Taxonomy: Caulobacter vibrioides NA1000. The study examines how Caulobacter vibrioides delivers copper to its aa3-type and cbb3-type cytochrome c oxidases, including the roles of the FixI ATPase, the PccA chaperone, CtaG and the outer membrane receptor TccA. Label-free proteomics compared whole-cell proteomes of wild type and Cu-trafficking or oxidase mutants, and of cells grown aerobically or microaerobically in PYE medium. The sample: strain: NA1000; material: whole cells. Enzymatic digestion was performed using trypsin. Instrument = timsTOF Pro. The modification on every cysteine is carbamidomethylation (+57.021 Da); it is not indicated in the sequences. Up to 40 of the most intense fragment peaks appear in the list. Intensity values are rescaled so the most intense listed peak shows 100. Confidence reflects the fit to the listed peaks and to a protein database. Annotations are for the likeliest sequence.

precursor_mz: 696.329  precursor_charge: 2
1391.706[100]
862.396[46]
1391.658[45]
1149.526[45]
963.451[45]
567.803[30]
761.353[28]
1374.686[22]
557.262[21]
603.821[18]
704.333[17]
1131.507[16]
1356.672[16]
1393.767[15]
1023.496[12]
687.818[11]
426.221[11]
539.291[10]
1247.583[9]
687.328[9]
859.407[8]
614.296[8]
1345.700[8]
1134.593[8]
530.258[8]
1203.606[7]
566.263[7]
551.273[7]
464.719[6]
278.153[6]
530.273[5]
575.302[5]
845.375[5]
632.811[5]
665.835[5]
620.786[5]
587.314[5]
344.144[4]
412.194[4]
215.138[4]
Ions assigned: 426.221: y3, 557.262: y4, 704.333: y5, 761.353: y6, 862.396: y7, 963.451: y8, 1149.526: y9, 530.258: b4, 845.375: y7-17, 1131.507: y9-18, 566.263: y9-18^2+, 215.138: a2, 687.328: precursor-18^2+, 687.818: precursor-17^2+, 1391.658: precursor
Matches:
  ELWTTGFMHNR, probability 0.99
Modifications: none
Elemental formula: C62H90N18O17S
Matched intensity: 49%
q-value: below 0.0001
From protein: Deoxyribodipyrimidine photo-lyase (CCNA_01495, A0A0H3C7H5)
Species: Caulobacter vibrioides
Observed mass: 1390.643 Da
Order not shown by the fragments: E1-L2, H9-R11